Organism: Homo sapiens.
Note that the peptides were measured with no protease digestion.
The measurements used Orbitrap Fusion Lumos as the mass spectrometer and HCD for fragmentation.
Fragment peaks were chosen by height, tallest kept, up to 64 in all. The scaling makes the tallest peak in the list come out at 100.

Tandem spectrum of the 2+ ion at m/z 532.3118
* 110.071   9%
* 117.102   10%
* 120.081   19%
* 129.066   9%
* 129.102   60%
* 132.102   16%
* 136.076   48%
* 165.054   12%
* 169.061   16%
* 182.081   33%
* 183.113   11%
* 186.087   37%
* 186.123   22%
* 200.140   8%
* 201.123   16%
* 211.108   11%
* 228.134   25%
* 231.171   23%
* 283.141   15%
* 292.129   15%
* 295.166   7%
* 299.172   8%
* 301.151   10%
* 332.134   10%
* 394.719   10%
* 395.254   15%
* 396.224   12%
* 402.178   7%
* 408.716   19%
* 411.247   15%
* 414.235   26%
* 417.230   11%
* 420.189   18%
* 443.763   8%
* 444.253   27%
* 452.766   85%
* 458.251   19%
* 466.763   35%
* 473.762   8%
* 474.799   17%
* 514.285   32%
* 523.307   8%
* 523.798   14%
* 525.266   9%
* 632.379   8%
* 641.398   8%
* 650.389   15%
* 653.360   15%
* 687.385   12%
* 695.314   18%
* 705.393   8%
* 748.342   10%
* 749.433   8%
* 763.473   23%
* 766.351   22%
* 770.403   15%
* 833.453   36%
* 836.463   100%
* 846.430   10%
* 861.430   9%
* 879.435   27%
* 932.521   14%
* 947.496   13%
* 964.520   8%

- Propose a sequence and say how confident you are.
  DGKLKYQVL
Certainty: confident

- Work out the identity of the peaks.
  y1 (132.102) | y2 (231.171) | y5 (650.389) | y6 (763.473) | y8 2+ (474.799) | b3 (301.151) | b4 (414.235) | b6 (705.393) | b7 (833.453) | b7 2+ (417.230) | b8 (932.521) | b8 2+ (466.763) | b3-H2O (283.141) | b4-H2O (396.224) | b6-H2O (687.385) | b7-NH3 2+ (408.716) | b8-NH3 2+ (458.251) | parent-H2O 2+ (523.307) | parent-NH3 2+ (523.798) | Y immonium (136.076)